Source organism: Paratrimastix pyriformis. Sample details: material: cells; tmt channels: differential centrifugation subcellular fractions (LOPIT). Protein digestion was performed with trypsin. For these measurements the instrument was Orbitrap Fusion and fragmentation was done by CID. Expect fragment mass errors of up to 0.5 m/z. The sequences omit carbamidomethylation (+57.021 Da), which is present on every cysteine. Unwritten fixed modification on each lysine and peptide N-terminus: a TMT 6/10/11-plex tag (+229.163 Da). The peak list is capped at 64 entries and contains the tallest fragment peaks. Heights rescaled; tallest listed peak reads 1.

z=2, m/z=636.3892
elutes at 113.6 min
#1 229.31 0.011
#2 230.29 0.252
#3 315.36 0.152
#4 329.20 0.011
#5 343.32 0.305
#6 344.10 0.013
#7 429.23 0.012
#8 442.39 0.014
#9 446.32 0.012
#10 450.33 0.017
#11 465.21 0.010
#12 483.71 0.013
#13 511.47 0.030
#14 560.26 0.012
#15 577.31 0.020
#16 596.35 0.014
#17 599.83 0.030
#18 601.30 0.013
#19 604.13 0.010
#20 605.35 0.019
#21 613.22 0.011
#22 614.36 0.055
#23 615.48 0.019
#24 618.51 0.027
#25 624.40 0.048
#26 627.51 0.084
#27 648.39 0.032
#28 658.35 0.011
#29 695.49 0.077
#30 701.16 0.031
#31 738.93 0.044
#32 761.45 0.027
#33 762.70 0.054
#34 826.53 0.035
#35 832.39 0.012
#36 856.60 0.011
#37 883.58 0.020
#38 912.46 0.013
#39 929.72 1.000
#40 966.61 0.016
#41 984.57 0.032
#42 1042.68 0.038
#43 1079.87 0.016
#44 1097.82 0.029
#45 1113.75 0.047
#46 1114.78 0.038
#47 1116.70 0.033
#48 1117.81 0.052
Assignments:
| m/z | ion |
|---|---|
| 315.36 | a1 |
| 343.32 | b1 |
| 446.32 | y4 |
| 511.47 | b3 |
| 577.31 | y5 |
| 624.40 | b4 |
| 627.51 | parent-H2O^2+ |
| 648.39 | y6 |
| 695.49 | b5 |
| 761.45 | y7 |
| 826.53 | b6 |
| 883.58 | b7 |
| 929.72 | y9 |
| 984.57 | b8 |
| 1097.82 | b9 |
Leading candidate: LPAIAMGTLR - 0.99
Mods: only the fixed ones; Molecular formula: C54[13C]4H103N14[15N]O14S; Monoisotopic mass: 1270.7634 Da; Mass error: +0.3 ppm; Matched intensity: 66%; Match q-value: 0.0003; Protein match: Uncharacterized protein (PAPYR_1210, A0ABQ8UZ49); Residues: 74-83; Taxon: Paratrimastix pyriformis; Precursor neutral mass: 1270.764 Da; Order not fixed by the main ion series: P2-A3